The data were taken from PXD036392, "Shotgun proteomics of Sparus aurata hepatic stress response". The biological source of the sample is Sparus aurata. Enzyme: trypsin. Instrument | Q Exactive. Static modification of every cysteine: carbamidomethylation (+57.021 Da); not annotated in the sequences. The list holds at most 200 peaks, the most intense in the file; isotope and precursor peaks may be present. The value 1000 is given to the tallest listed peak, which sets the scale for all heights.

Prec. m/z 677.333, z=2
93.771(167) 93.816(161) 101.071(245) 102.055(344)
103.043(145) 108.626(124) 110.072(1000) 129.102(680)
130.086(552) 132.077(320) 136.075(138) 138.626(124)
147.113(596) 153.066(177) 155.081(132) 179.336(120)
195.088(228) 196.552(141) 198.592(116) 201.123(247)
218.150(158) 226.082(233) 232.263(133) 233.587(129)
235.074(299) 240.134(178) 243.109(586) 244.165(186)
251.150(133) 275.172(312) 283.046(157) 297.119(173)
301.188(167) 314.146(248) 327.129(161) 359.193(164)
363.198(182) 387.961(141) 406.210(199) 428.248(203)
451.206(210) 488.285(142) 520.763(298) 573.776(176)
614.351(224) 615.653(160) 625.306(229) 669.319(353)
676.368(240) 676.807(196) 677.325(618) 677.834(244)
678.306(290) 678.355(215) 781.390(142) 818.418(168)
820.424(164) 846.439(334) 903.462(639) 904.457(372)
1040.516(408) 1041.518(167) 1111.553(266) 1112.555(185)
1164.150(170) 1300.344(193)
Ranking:
  NQAHGPLTEMGAK: 0.99
PTMs: none | Chemical formula: C56H92N18O19S | Matched intensity: 51% | Backbone bonds with an ion: 8 of 12 | From protein: Cytochrome P450 family 27 subfamily A member 3 (si:dkey-91i10.3, A0A671XTZ6) | Protein positions: 140-152 | Precursor neutral mass: 1352.651 Da
Annotation:
147.113: y1
218.150: y2
275.172: y3
406.210: y4
846.439: y8
903.462: y9
1040.516: y10
520.763: y10++
1111.553: y11
243.109: b2
314.146: b3
451.206: b4
129.102: y1-H2O
130.086: y1-NH3
201.123: y2-NH3
226.082: b2-NH3
297.119: b3-NH3
155.081: GP internal
195.088: HG internal
101.071: imm. Q
102.055: imm. E
110.072: imm. H
1041.518: y10 isotope
1112.555: y11 isotope